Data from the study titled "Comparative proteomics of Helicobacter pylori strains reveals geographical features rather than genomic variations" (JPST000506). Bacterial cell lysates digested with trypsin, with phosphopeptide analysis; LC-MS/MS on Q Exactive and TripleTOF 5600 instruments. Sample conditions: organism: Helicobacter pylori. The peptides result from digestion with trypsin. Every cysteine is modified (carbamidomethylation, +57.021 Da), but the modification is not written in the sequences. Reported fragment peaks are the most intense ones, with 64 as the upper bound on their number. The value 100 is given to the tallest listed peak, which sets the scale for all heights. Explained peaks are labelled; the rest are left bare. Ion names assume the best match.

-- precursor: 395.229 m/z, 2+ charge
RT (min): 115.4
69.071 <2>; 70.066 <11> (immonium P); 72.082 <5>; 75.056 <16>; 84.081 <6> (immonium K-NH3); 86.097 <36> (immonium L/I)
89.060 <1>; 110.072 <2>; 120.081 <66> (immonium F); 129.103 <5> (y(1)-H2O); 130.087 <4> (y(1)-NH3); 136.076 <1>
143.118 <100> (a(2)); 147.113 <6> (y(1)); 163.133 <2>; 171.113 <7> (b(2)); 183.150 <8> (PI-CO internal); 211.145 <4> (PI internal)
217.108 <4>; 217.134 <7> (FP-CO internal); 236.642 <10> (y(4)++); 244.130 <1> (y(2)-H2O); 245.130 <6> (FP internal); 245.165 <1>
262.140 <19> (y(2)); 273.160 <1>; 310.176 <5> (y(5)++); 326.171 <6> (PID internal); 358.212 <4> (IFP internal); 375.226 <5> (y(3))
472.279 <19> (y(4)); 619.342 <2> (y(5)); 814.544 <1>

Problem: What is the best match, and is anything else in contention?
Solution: GIFPIDK
Probability correct: 99%